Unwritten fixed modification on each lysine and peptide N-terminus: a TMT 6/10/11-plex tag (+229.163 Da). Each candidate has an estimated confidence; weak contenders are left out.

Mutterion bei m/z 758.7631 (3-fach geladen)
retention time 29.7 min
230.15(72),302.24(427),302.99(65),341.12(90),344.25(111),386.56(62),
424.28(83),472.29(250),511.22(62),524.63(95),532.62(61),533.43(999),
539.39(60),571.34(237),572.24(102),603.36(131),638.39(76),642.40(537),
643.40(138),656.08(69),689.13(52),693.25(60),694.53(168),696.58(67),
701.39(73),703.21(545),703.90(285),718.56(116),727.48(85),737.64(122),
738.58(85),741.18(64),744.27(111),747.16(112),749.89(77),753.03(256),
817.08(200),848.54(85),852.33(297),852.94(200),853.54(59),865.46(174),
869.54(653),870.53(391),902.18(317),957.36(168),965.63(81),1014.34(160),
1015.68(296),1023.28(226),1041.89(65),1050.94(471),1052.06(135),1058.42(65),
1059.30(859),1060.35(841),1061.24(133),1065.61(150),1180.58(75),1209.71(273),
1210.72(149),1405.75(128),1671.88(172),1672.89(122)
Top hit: NQVALNPQN(+0.98)TVFDAKR 95%
Elemental formula: C94[13C]8H166N26[15N]2O30
Precursor error: +6.2 ppm
Share of listed intensity explained: 62%
Cleavages seen: 12 of 15
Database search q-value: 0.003
Source protein: Heat shock 70 kDa protein 1A (HSPA1A, P0DMV8)
Observed mass: 2273.267 Da
Order not shown by the fragments: L5-N6, P7-Q8, A14-K15
Ion assignments:
230.15(72) ?,302.24(427) y3^2,302.99(65) ?,341.12(90) ?,344.25(111) b1,386.56(62) ?,
424.28(83) ?,472.29(250) b2,511.22(62) ?,524.63(95) ?,532.62(61) ?,533.43(999) y7^2,
539.39(60) ?,571.34(237) b3,572.24(102) b3 iso1,603.36(131) y3,638.39(76) ?,642.40(537) b4,
643.40(138) b4 iso1,656.08(69) b10^2,689.13(52) ?,693.25(60) ?,694.53(168) y10-H2O^2,696.58(67) b11-H2O^2,
701.39(73) y4-NH3,703.21(545) y10^2,703.90(285) ?,718.56(116) y4,727.48(85) a5,737.64(122) ?,
738.58(85) ?,741.18(64) ?,744.27(111) ?,747.16(112) ?,749.89(77) ?,753.03(256) precursor-H2O^3,
817.08(200) y12^2,848.54(85) y5-NH3,852.33(297) y13^2,852.94(200) ?,853.54(59) ?,865.46(174) y5,
869.54(653) b6,870.53(391) b6 iso1,902.18(317) y14^2,957.36(168) ?,965.63(81) ?,1014.34(160) ?,
1015.68(296) ?,1023.28(226) ?,1041.89(65) ?,1050.94(471) b15^2,1052.06(135) ?,1058.42(65) ?,
1059.30(859) ?,1060.35(841) ?,1061.24(133) ?,1065.61(150) y7,1180.58(75) y8,1209.71(273) b9,
1210.72(149) b9 iso1,1405.75(128) y10,1671.88(172) b13,1672.89(122) b13 iso1

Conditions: The analysed material came from Homo sapiens. The enzyme used for digestion was trypsin. Spectra from Orbitrap Fusion Lumos, fragmentation method CID. MS2 resolution: low (0.5 m/z tolerance).